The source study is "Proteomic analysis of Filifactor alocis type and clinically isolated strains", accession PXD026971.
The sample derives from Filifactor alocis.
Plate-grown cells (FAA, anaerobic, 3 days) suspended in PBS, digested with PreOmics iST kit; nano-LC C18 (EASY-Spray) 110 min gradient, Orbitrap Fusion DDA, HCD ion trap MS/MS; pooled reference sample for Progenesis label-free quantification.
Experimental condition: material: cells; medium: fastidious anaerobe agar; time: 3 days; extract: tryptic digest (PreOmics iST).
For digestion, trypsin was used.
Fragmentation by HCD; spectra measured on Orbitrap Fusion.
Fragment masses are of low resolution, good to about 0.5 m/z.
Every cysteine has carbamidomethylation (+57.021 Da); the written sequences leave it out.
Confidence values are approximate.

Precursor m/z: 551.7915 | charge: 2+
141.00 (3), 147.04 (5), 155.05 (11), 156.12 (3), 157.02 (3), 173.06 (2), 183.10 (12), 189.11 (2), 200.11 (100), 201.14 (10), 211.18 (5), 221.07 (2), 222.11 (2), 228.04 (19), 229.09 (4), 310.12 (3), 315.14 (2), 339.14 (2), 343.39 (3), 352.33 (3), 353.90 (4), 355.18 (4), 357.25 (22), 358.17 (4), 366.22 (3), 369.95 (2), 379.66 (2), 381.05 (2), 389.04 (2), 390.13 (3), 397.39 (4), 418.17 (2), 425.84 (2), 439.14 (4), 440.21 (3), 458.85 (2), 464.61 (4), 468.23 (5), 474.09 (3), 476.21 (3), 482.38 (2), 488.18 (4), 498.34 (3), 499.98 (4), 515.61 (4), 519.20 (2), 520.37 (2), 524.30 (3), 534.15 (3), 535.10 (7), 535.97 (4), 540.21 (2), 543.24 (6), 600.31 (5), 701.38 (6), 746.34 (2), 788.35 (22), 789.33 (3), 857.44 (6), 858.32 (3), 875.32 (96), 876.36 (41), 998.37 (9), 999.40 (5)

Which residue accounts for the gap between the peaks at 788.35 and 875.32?
A gap of 86.97 fits serine (S), residue mass 87.03.

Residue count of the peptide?
It contains 10 residues.

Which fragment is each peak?
y1 +K at 147.04; y3 +PI at 357.25; y5 +NE at 600.31; y6 +T at 701.38; y7 +S at 788.35; y8 +S at 875.32; b2 +NI at 228.04; b3 +S at 315.14; b7 at 746.34; y3-H2O at 339.14; y4-H2O at 468.23; y8-H2O at 857.44; a2 at 200.11; y3 13C at 358.17; y7 13C at 789.33; y8 13C at 876.36

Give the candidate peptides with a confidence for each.
NISSTNEPIK (very strong, 99%)

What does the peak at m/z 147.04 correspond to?
It is y1 at m/z 147.04: the last residue (K), charge 1+.

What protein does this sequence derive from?
Uncharacterized protein (HMPREF0389_01677, E8RK67), residues 271 to 280.

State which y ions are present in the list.
y1, y3, y5, y6, y7 and y8.

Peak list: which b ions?
b2, b3 and b7.